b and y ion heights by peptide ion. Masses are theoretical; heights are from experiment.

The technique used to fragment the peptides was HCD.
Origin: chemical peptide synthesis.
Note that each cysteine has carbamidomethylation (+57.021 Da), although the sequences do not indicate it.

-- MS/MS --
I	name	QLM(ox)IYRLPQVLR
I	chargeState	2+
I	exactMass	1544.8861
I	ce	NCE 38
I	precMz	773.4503
mass/charge  intensity  Ion
175.119  999  y1
242.150  268  b2
288.203  87  y2
387.271  86  y3
389.185  36  b3
441.288  33  y7++
515.330  30  y4
516.289  36  b8++
522.819  58  y8++
579.361  143  y9++
612.383  587  y5
709.421  20  y11++
725.467  386  y6
881.568  20  y7
1044.631  29  y8
1159.629  24  b9
1258.698  26  b10
1371.782  22  b11

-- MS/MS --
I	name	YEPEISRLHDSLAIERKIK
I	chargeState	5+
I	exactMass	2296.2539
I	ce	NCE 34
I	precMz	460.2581
mass/charge  intensity  Ion
147.113  999  y1
260.197  270  y2
272.700  57  y4++
293.113  373  b2
388.292  36  y3
393.763  79  y6++
429.282  162  y7++
485.824  42  y8++
526.986  49  y13+++
529.340  196  y9++
544.393  60  y4
555.997  240  y14+++
586.854  119  y10++
593.691  498  y15+++
636.706  570  y16+++
673.436  202  y5
786.520  338  y6
833.492  114  y14++
857.557  341  y7
970.641  71  y8
1057.673  42  y9

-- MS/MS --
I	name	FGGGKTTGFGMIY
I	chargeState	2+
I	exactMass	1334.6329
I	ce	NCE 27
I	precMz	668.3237
mass/charge  intensity  Ion
182.081  332  y1
205.097  61  b2
262.119  23  b3
295.165  424  y2
319.140  18  b4
426.206  11  y3
427.214  13  b9++
447.235  52  b5
455.725  209  b10++
521.245  183  b11++
548.283  38  b6
566.279  7  y11++
577.787  48  b12++
649.330  48  b7
706.352  48  b8
853.420  86  b9
910.442  511  b10
1041.482  999  b11
1074.529  8  y10
1131.550  26  y11
1154.566  90  b12
1188.572  23  y12